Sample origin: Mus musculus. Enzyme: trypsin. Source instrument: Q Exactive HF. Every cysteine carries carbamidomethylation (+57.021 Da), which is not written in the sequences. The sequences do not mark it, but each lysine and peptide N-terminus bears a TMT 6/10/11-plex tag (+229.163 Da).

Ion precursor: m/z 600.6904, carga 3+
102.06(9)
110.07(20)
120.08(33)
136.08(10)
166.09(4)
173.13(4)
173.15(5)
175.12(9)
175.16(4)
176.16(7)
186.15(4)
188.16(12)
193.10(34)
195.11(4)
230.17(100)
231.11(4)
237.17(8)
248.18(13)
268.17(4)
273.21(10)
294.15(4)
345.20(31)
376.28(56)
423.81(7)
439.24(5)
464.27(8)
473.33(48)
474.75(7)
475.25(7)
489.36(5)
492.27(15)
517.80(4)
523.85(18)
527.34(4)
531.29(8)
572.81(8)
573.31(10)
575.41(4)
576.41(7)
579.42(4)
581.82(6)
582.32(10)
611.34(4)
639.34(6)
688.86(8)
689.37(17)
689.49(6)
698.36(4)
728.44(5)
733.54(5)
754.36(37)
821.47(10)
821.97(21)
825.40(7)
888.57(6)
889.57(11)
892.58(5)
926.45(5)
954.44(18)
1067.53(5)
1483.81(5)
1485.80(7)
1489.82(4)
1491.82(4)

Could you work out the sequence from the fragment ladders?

The precursor at m/z 600.6904, charge 3+, has a neutral mass of 1799.049 Da.

b ladder, read from the N-terminal end, beginning with a proton (1.007):
b1 345.20: +344.19 = D with the terminal +229.16
b2 492.27: +147.07 = F
b3 639.34: +147.07 = F
b4 754.36: +115.02 = D
b5 825.40: +71.04 = A
b6 954.44: +129.04 = E
b7 1067.53: +113.09 = L/I
From the final b ion to the full peptide (MH+, water subtracted): 714.52 = a gap consistent with K(+229.16) + K(+229.16)

From these steps alone: DFFDAEL<gap 714.52>. Leu and Ile weigh the same, so both are written L.

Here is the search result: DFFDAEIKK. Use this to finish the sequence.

714.52 = K(tmt)K(tmt) (calculated 714.516)
The whole peptide comes to 1799.044 Da, against 1799.049 measured.

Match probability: 0.99
Labelled peaks:
- whole tag, 230.17
- y1, 376.28
- b4, 754.36
- Imm-F, 120.08
- b1, 345.20
- b6, 954.44
- y5^2, 523.85
- b2, 492.27
- Imm-E, 102.06
- a2, 464.27
- b5, 825.40
- y3^2, 423.81
- b3, 639.34
- b7, 1067.53
- y2, 733.54
- a6, 926.45
- y8^2, 728.44
- a3, 611.34